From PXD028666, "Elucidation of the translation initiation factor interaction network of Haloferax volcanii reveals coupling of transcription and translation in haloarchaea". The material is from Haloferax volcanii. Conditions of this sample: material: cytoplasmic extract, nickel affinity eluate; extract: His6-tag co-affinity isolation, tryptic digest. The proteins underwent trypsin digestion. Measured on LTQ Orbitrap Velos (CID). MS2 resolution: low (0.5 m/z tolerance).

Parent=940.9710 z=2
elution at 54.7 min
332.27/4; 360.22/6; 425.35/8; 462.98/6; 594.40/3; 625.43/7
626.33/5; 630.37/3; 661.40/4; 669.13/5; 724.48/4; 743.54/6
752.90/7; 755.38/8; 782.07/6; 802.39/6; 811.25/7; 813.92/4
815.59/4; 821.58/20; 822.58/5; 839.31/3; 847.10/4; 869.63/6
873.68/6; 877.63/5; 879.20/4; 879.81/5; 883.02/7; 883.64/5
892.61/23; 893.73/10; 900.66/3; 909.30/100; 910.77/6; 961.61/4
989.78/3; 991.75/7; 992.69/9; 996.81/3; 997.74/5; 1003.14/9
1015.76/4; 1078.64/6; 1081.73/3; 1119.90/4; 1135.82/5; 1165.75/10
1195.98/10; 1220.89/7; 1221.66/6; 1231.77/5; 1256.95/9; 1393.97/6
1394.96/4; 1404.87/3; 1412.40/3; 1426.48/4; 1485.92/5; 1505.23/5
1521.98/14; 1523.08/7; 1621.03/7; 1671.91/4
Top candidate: M(ox)LVEGDTKVAPVYEGEK
Conf.: confident
PTMs: oxidation on M1
Molecular formula: C82H133N19O29S
Error: +2.0 ppm
Residues the ladder does not order: M1-L2, E4-D6, Y13-K17
Fragment annotation: 892.61 y8 | 821.58 y7 | 1521.98 y14 | 893.73 y8 iso1 | 1256.95 b12 | 625.43 y5 | 1523.08 y14 iso1 | 1220.89 y11 | 811.25 y15²⁺ | 991.75 y9 | 1621.03 y15 | 873.68 b8-NH3 | 822.58 y7 iso1 | 1119.90 y10 | 661.40 b6 | 724.48 y6 | 989.78 b9